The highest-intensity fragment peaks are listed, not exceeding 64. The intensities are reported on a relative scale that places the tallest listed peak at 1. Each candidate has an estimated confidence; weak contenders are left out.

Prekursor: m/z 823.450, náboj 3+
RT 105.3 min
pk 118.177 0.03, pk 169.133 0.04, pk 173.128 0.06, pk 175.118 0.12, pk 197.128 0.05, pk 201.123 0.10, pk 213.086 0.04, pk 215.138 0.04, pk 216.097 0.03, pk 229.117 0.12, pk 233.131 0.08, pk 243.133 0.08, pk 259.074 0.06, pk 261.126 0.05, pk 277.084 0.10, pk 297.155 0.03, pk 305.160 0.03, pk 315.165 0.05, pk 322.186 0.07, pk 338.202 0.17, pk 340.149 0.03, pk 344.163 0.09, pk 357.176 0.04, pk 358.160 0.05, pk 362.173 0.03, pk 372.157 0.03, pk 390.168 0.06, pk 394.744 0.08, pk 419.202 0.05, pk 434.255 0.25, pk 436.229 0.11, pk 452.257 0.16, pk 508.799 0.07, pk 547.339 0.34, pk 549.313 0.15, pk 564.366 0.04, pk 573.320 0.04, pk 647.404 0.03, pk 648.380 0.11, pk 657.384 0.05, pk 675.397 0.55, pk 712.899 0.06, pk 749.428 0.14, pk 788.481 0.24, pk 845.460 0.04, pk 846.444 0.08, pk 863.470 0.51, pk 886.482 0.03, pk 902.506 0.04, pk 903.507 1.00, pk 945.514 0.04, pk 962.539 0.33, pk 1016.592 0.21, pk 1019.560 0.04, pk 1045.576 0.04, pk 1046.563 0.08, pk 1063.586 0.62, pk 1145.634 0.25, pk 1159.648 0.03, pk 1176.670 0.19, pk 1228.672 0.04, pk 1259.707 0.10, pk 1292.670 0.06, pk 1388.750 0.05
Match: [TMTpro]-EIQLDLEM[Oxidation]ITVNTVINFR 99%
Modifications: a TMTpro tag on the N-terminus and oxidation on M8
Formula: C103[13C]7H183N25[15N]2O34S
Calculated monoisotopic mass: 2467.3317 Da
Cleavages seen: 17 of 17
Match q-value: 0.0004
From protein: Fibulin-5 (FBLN5, Q9UBX5)
Protein positions: 415-432
Taxon: Homo sapiens
Precursor neutral mass: 2467.328 Da
Fragment annotation:
pk 118.177 0.03 [none], pk 169.133 0.04 [none], pk 173.128 0.06 [internal TV-CO], pk 175.118 0.12 [y1], pk 197.128 0.05 [internal IT-H2O], pk 201.123 0.10 [internal TV], pk 213.086 0.04 [none], pk 215.138 0.04 [internal IT], pk 216.097 0.03 [internal NT], pk 229.117 0.12 [internal LD], pk 233.131 0.08 [internal M[Oxidation]I-CO], pk 243.133 0.08 [internal LE], pk 259.074 0.06 [internal EM[Oxidation]-H2O], pk 261.126 0.05 [internal M[Oxidation]I], pk 277.084 0.10 [internal EM[Oxidation]], pk 297.155 0.03 [internal TVN-H2O], pk 305.160 0.03 [y2-NH3], pk 315.165 0.05 [internal TVN], pk 322.186 0.07 [y2], pk 338.202 0.17 [none], pk 340.149 0.03 [internal DLE-H2O], pk 344.163 0.09 [internal M[Oxidation]IT-H2O], pk 357.176 0.04 [internal QLD], pk 358.160 0.05 [internal DLE], pk 362.173 0.03 [internal M[Oxidation]IT], pk 372.157 0.03 [internal LEM[Oxidation]-H2O], pk 390.168 0.06 [internal LEM[Oxidation]], pk 394.744 0.08 [none], pk 419.202 0.05 [y3-NH3], pk 434.255 0.25 [b1], pk 436.229 0.11 [y3], pk 452.257 0.16 [none], pk 508.799 0.07 [none], pk 547.339 0.34 [b2], pk 549.313 0.15 [y4], pk 564.366 0.04 [none], pk 573.320 0.04 [none], pk 647.404 0.03 [a3], pk 648.380 0.11 [y5], pk 657.384 0.05 [b3-H2O], pk 675.397 0.55 [b3], pk 712.899 0.06 [none], pk 749.428 0.14 [y6], pk 788.481 0.24 [b4], pk 845.460 0.04 [y7-H2O], pk 846.444 0.08 [y7-NH3], pk 863.470 0.51 [y7], pk 886.482 0.03 [b5-NH3], pk 902.506 0.04 [none], pk 903.507 1.00 [b5], pk 945.514 0.04 [y8-NH3], pk 962.539 0.33 [y8], pk 1016.592 0.21 [b6], pk 1019.560 0.04 [none], pk 1045.576 0.04 [y9-H2O], pk 1046.563 0.08 [y9-NH3], pk 1063.586 0.62 [y9], pk 1145.634 0.25 [b7], pk 1159.648 0.03 [y10-NH3], pk 1176.670 0.19 [y10], pk 1228.672 0.04 [b8-CH4SO], pk 1259.707 0.10 [y11-CH4SO], pk 1292.670 0.06 [b8], pk 1388.750 0.05 [y12-CH4SO]

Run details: Origin (species): Homo sapiens. The peptides come from proteins digested with trypsin. Fragmentation was carried out by HCD, with Orbitrap Exploris 480 as the instrument.